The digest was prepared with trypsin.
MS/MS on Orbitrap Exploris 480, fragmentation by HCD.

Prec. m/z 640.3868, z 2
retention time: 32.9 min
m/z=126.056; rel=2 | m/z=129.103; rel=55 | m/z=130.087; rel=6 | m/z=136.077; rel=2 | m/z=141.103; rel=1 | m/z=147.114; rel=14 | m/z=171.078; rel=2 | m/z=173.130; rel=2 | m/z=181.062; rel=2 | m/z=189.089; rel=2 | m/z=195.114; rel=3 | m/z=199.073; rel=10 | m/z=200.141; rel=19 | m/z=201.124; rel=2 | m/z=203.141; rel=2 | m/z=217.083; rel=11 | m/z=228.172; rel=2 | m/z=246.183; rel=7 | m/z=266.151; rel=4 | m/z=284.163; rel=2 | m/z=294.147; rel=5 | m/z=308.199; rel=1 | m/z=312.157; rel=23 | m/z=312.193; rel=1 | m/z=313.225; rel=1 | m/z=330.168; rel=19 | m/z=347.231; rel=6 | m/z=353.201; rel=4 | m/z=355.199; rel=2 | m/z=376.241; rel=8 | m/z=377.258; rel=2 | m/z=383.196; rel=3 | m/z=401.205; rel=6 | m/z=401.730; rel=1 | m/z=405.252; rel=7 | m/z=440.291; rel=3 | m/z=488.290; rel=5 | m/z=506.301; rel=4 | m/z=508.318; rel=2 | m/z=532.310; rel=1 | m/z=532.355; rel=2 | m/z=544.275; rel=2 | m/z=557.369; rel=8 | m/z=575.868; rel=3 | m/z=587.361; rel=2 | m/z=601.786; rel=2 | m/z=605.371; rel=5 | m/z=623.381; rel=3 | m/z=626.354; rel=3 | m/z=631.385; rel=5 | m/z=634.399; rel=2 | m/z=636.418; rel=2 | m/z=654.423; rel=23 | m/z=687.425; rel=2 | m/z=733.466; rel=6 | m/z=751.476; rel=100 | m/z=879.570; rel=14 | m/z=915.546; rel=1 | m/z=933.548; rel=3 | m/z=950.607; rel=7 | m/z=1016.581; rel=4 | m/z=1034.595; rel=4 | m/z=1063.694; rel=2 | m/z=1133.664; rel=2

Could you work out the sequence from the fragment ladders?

The precursor sits at m/z 640.3868 with charge 2+, so the neutral mass is 1278.759 Da.

The y ladder begins at 19.018 (water plus a proton) and is read from the C-terminus:
y1 147.114: +128.096 = K
y2 246.183: +99.069 = V
y3 347.231: +101.048 = T
y5 557.369: +210.138 = a gap that fits L/I + P (order open)
y6 654.423: +97.054 = P
y7 751.476: +97.053 = P
y8 879.570: +128.094 = K
y9 950.607: +71.037 = A
y10 1063.694: +113.087 = L/I
End of the y ladder to MH+: 216.07 = a gap that fits D + T, or E + S (order open)

b series read N-terminus first; origin at a proton (1.007):
b2 217.083: +216.076 = a gap that fits D + T, or E + S (order open)
b3 330.168: +113.085 = L/I
b4 401.205: +71.037 = A
b6 626.354: +225.149 = a gap that fits K + P (order open)
b(n) 933.548: +307.194 = a gap, not read here
b(n) 1034.595: +101.047 = T
b(n) 1133.664: +99.069 = V
Step from the final b ion to the whole peptide (MH+ - H2O): 128.09 = K

So far the sequence reads (216.076 Da)LAKPP(210.138 Da)TVK, with masses in place of the unread parts. I and L are not distinguished.

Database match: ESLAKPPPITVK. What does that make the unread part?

Gap 216.076 -> ES (216.075)
Gap 210.138 -> PI (210.137)
The whole peptide comes to 1278.755 Da, against 1278.759 measured.

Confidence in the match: 99%
Interpreted peaks: 147.114: y1+; 246.183: y2+; 347.231: y3+; 557.369: y5+; 654.423: y6+; 751.476: y7+; 376.241: y7++; 879.570: y8+; 440.291: y8++; 950.607: y9+; 1063.694: y10+; 532.355: y10++; 575.868: y11++; 217.083: b2+; 330.168: b3+; 401.205: b4+; 626.354: b6+; 933.548: b9+; 1034.595: b10+; 1133.664: b11+; 129.103: y1-H2O+; 130.087: y1-NH3+; 228.172: y2-H2O+; 636.418: y6-H2O+; 733.466: y7-H2O+; 199.073: b2-H2O+; 312.157: b3-H2O+; 383.196: b4-H2O+; 353.201: b7-H2O++; 401.730: b8-H2O++; 1016.581: b10-H2O+; 189.089: a2+; 631.385: prec-H2O++; 173.130: internal-SL-CO; 195.114: internal-PP; 200.141: internal-AK; 201.124: internal-SL; 308.199: internal-PPI; 312.193: internal-PIT; 313.225: internal-LAK; 405.252: internal-PPPI; 506.301: internal-PPPIT; 508.318: internal-PPITV; 605.371: internal-PPPITV